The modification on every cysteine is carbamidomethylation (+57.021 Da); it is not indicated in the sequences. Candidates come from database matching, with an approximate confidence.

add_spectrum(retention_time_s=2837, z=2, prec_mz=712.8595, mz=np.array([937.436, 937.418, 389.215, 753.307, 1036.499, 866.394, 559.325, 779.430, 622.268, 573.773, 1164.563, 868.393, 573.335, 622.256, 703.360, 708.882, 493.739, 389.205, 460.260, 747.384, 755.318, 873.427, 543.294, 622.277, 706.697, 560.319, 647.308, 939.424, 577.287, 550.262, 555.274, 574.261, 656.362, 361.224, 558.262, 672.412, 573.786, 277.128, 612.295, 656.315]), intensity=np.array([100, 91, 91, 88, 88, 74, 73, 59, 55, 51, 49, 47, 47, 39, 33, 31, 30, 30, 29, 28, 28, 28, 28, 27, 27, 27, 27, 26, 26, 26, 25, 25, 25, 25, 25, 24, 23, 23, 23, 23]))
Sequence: IFQVAIMPCM[Oxidation]AK 0.98
Formula: C63H105N15O16S3
Calculated monoisotopic mass: 1423.7026 Da
Share of listed intensity explained: 45%
Bond coverage: 7 of 11
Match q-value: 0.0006
Source protein: NAD(P)H-quinone oxidoreductase subunit I, chloroplastic (NEF87_001209, A0ABY6HR14)
Species: Candidatus Lokiarchaeum
Order not shown by the fragments: P8-K12
Ions assigned: 361.224 (a3), 389.215 (b3), 559.325 (b5), 574.261 (y10-NH3^2), 622.268 (y5), 656.315 (y11^2), 672.412 (b6), 753.307 (y6), 866.394 (y7), 873.427 (y8-CH4SO), 937.436 (y8), 1036.499 (y9), 1164.563 (y10)

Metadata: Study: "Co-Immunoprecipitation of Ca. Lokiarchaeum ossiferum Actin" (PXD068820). Source species: Candidatus Lokiarchaeum ossiferum. Conditions of this sample: material: formaldehyde-crosslinked cell lysate; treatment: anti-Lokiactin antibody pull-down; extract: immunoprecipitation, on-bead digest. The protease here was trypsin. Data were collected on timsTOF HT.